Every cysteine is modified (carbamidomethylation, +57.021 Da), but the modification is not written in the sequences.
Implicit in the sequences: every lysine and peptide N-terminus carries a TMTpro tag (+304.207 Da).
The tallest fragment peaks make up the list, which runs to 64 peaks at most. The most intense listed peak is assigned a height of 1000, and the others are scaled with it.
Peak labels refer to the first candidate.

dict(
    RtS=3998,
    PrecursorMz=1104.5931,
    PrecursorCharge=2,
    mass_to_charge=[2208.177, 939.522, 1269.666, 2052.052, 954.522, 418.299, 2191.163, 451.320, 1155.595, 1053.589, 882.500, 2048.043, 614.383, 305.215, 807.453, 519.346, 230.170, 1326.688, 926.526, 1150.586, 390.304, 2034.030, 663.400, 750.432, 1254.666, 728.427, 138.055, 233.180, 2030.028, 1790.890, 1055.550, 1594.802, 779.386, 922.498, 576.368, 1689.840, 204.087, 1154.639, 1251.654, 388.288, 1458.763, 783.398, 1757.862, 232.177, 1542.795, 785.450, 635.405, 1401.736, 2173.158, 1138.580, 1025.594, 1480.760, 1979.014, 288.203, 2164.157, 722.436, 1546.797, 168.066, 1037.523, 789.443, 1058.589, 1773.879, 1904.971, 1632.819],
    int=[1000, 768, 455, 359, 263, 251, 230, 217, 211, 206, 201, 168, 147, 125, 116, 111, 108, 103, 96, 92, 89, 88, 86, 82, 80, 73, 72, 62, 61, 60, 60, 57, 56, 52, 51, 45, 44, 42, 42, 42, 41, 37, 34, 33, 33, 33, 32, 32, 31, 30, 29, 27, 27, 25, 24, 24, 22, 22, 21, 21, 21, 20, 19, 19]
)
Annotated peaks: [(451.320, "y1 +K"), (614.383, "y2 +Y"), (728.427, "y3 +N"), (785.450, "y4 +G"), (882.500, "y5 +P"), (939.522, "y6 +G"), (1155.595, "y8 +TD"), (1254.666, "y9 +V"), (1401.736, "y10 +F"), (1458.763, "y11 +G"), (1632.819, "y13 +SS"), (1689.840, "y14 +G"), (1790.890, "y15 +T"), (418.299, "b1 +L"), (519.346, "b2 +T"), (576.368, "b3 +G"), (663.400, "b4 +S"), (750.432, "b5 +S"), (807.453, "b6 +G"), (954.522, "b7 +F"), (1053.589, "b8 +V"), (1154.639, "b9 +T"), (1269.666, "b10 +D"), (1326.688, "b11 +G"), (1480.760, "b13 +PG"), (1594.802, "b14 +N"), (1757.862, "b15 +Y"), (922.498, "y6-NH3"), (1037.523, "y7-NH3"), (1138.580, "y8-NH3"), (789.443, "b6-H2O"), (1251.654, "b10-H2O"), (390.304, "a1"), (635.405, "a4"), (722.436, "a5"), (926.526, "a7"), (1025.594, "a8"), (2208.177, "prec"), (305.215, "intact tag")]
Putative peptide: LTGSSGFVTDGPGNYK
Posterior probability: 99%
PTMs: only the fixed ones | Calculated mass: 2207.1719 Da | Mass error: -0.1 ppm | Bond coverage: 15 of 15 | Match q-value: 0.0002 | Protein match: Attractin (Atrn, Q99J86) | Organism: Rattus norvegicus | Order taken from the database: none

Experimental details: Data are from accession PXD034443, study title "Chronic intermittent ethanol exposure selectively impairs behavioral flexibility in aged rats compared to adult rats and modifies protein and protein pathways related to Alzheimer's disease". Taxon: Rattus norvegicus. The sample: material: hippocampus; time: aged (70 weeks old at start); tmt mix: ethanol gavage and water gavage rats; fraction: 8. Enzyme used for proteolysis: trypsin. The spectra were recorded on Q Exactive HF.